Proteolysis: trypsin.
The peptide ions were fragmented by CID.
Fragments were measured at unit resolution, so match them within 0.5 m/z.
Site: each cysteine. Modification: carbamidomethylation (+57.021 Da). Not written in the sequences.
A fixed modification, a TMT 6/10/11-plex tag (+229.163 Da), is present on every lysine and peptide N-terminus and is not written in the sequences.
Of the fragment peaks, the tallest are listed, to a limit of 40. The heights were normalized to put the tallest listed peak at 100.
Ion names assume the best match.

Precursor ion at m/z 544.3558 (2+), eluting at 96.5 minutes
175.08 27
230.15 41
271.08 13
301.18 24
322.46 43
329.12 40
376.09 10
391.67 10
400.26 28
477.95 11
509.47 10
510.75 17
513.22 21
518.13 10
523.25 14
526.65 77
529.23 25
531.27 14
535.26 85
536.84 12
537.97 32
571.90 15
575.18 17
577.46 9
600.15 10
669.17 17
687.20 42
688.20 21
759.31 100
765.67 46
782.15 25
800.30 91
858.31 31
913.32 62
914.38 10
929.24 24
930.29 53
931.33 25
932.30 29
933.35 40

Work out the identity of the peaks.
mz,ion
759.31,y7
800.30,b6
535.26,parent-H2O 2+
913.32,b7
687.20,b5
329.12,b1
400.26,b2
175.08,y1
301.18,a1
513.22,b3
575.18,y5
669.17,b5-H2O
271.08,y2-NH3
914.38,b7 M+1
600.15,b4

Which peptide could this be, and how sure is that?
VALSSLLR
Chance of being right: 99%
Not ruled out: n/a